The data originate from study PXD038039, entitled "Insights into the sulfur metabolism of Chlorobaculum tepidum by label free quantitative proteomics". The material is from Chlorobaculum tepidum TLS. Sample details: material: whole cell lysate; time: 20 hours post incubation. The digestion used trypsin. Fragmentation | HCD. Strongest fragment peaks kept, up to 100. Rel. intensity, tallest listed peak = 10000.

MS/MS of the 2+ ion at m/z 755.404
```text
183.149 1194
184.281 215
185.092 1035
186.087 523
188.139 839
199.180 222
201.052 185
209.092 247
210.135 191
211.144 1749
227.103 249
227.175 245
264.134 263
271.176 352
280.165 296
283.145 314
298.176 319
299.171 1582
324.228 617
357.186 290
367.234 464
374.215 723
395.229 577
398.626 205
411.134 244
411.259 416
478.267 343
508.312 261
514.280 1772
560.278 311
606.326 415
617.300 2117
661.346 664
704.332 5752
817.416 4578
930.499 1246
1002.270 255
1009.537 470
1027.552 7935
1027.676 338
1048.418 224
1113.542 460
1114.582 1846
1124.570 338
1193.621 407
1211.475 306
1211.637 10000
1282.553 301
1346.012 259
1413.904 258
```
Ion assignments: 1211.64 = y_12+, 1027.55 = y_10+, 704.33 = y_7+, 817.42 = y_8+, 617.30 = y_6+, 1114.58 = y_11+, 514.28 = y_10++, 211.14 = int(PL), 299.17 = b_3+, 930.50 = y_9+, 183.15 = int(PL-CO), 185.09 = int(PS), 374.22 = y_3+, 661.35 = y_13-H2O++, 324.23 = int(PLL), 395.23 = int(PSPL), 186.09 = int(GQ), 1009.54 = y_10-H2O+, 411.26 = int(SPLL), 606.33 = y_12++, 1193.62 = y_12-H2O+, 271.18 = a_3+, 298.18 = int(SPL), 560.28 = y_5+, 280.17 = int(SPL-H2O), 357.19 = y_3-NH3+, 508.31 = int(PSPLL), 227.18 = int(LL), 199.18 = int(LL-CO)
Candidates, best first:
1) LGQPSPLLSGGEAQR (near certain, 99%)
Elemental formula: C64H108N20O22; Calculated monoisotopic mass: 1508.7947 Da; Matched intensity: 88%; Backbone bonds with an ion: 9 of 14; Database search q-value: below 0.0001; Protein: UvrABC system protein A (uvrA1, Q8KBU3); Protein positions: 825-839; Species: Chlorobaculum tepidum; Measured neutral mass: 1508.793 Da